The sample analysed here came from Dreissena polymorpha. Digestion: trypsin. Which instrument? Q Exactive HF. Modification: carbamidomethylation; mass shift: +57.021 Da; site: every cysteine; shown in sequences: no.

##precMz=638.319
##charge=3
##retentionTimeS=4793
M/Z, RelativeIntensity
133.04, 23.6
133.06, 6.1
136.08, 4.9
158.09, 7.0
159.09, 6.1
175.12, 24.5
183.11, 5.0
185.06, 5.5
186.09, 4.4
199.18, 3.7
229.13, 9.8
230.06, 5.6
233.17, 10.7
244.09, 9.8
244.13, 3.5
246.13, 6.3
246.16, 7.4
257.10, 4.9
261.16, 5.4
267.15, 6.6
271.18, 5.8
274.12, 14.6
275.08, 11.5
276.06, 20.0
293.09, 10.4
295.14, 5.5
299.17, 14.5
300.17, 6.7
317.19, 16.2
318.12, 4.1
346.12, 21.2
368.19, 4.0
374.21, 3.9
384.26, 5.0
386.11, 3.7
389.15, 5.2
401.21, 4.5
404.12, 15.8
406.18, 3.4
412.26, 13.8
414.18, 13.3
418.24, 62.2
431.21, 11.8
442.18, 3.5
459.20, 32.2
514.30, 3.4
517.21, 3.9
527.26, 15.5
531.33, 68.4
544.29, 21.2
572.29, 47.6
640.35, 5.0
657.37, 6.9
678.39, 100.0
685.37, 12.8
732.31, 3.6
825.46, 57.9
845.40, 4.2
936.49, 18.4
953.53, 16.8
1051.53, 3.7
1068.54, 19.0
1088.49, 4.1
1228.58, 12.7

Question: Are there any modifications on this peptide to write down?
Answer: No, there is none to report.

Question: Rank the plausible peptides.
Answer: LCGGALLCDQFFITAAR
Est. probability: 99%
Could also be: none

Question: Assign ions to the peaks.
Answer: y1 (175.12), y2 (246.16), y3 (317.19), y4 (418.24), y5 (531.33), y6 (678.39), y7 (825.46), y8 (953.53), y9 (1068.54), y10 (1228.58), b2 (274.12), b5 (459.20), b6 (572.29), b7 (685.37), b8 (845.40), b10 (1088.49), y1-NH3 (158.09), y2-NH3 (229.13), y3-NH3 (300.17), y4-NH3 (401.21), y5-NH3 (514.30), y8-NH3 (936.49), y9-NH3 (1051.53), a2 (246.13), a5 (431.21), a6 (544.29), a7 (657.37), GGA internal (186.09), FI-CO internal (233.17), DQ internal (244.09), TAA internal (244.13), FI internal (261.16), FF-CO internal (267.15), CGG internal (275.08), CD internal (276.06), FF internal (295.14), GGAL internal (299.17), CGGA internal (346.12), LCD internal (389.15), CDQ internal (404.12), LCDQ internal (517.21), imm(C(cam)) (133.04)

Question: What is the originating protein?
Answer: C3/C5 convertase (DPMN_146188, A0A9D4F7F5), residues 556 to 572 (other genes whose proteins hold it: 2).

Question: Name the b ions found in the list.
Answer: b2, b5, b6, b7, b8 and b10.